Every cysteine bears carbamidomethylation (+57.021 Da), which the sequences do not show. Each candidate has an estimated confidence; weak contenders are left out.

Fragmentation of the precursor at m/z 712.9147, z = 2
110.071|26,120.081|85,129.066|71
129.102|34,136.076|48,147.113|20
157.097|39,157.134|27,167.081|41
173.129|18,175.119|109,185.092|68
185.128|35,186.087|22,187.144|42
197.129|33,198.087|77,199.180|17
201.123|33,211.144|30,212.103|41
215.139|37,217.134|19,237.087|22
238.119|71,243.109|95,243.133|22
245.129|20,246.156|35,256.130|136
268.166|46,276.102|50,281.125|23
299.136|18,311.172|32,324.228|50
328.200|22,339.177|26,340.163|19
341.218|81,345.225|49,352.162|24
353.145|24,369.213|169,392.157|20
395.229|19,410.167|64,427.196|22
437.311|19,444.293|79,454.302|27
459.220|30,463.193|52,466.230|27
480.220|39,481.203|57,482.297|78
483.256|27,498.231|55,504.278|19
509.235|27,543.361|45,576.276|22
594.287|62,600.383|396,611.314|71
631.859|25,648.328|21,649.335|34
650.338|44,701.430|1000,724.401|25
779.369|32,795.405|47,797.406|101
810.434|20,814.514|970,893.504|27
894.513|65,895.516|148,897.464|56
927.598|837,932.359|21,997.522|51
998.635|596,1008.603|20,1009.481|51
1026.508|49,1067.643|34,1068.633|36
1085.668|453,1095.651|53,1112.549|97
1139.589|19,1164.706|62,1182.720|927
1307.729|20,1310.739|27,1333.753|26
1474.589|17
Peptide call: GANPSALITGVVVAR
ID confidence: very high, 99%
Next best: none found
PTMs: none | Elemental formula: C62H109N19O19 | Theoretical neutral mass: 1423.8147 Da | Precursor mass error: +0.1 ppm | Explained intensity: 77% | Cleavages seen: 13 of 14 | Observed mass: 1423.815 Da | Specificity: one end was not made by the enzyme
Annotated peaks: 175.12 -> y1, 246.16 -> y2, 345.23 -> y3, 444.29 -> y4, 543.36 -> y5, 600.38 -> y6, 701.43 -> y7, 814.51 -> y8, 927.60 -> y9, 998.64 -> y10, 1085.67 -> y11, 1182.72 -> y12, 129.07 -> b2, 243.11 -> b3, 340.16 -> b4, 427.20 -> b5, 498.23 -> b6, 611.31 -> b7, 724.40 -> b8, 328.20 -> y3-17, 1068.63 -> y11-17, 1164.71 -> y12-18, 410.17 -> b5-17, 480.22 -> b6-18, 481.20 -> b6-17, 594.29 -> b7-17, 129.10 -> internal-GV-28, 157.10 -> internal-GV, 157.13 -> internal-AL-28, 167.08 -> internal-PS-18, 185.09 -> internal-PS, 185.13 -> internal-AL, 186.09 -> internal-AN, 187.14 -> internal-IT-28, 197.13 -> internal-IT-18, 212.10 -> internal-NP, 215.14 -> internal-IT, 238.12 -> internal-PSA-18, 256.13 -> internal-PSA, 281.13 -> internal-NPS-18, 299.14 -> internal-NPS, 369.21 -> internal-PSAL, 482.30 -> internal-PSALI

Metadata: Proteins were digested with trypsin. The instrument in this experiment was Orbitrap Exploris 480.